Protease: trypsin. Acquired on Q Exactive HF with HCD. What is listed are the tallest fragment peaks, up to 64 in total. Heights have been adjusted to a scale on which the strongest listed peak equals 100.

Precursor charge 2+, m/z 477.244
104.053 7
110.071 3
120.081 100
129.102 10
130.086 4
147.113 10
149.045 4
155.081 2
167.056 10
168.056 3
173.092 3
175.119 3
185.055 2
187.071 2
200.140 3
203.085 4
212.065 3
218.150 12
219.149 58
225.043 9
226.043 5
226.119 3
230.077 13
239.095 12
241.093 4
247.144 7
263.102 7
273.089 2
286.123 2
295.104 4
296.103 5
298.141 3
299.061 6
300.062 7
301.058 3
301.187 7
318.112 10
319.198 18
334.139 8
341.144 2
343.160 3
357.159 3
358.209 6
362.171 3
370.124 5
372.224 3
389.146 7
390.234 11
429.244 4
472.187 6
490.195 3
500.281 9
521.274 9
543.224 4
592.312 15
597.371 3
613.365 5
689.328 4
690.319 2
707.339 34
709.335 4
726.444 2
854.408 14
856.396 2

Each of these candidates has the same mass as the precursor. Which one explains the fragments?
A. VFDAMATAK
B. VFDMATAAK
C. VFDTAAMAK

VFDAMATAK, choice A. Matches among the b and y ions: 10 for A, 8 for B and 7 for C.

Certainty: 99%
Peak identities: immonium M 104.053, immonium F 120.081, y1-18 129.102, y1-17 130.086, y1 147.113, internal AT-18 155.081, internal AT 173.092, internal DA 187.071, y2-18 200.140, internal AM 203.085, y2 218.150, a2 219.149, b2 247.144, internal FD 263.102, y3-18 301.187, internal DAM 318.112, y3 319.198, internal FDA 334.139, b3 362.171, y4-18 372.224, internal DAMA 389.146, y4 390.234, y5 521.274, y6 592.312, y7-18 689.328, y7-17 690.319, y7 707.339, y8 854.408